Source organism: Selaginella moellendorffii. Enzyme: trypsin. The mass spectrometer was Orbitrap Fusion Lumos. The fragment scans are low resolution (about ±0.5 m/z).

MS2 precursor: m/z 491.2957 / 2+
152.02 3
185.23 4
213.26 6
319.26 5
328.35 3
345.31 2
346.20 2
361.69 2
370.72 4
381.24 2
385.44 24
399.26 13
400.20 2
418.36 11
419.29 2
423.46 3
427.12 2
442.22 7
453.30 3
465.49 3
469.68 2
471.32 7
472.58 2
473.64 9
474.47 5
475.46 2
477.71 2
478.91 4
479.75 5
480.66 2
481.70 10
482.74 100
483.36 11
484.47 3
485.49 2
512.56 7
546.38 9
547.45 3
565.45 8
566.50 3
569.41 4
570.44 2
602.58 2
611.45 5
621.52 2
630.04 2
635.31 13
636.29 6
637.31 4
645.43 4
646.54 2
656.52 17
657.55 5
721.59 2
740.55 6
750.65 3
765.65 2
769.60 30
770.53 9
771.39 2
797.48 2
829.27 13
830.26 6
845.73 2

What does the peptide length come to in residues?
Peptide length = 9 residues.

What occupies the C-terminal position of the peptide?
Residue: arginine (R).

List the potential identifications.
{"VILSSHLGR": "90%", "LAGAVPAGLGR": "10%"}
The evidence is split between these peptides.

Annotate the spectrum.
a2 185.23, b2 213.26, y3-NH3 328.35, y3 345.31, y7++ or a4 385.44, y4-NH3 465.49, prec-H2O++ 482.74, y5 569.41, y5 iso1 570.44, y6 656.52, y6 iso1 657.55, b7 750.65, y7 769.60, y7 iso1 770.53

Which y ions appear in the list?
y3, y5, y6 and y7.

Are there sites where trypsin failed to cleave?
None present.

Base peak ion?
m/z 482.74 corresponds to prec-H2O++, i.e. the whole peptide after loss of water.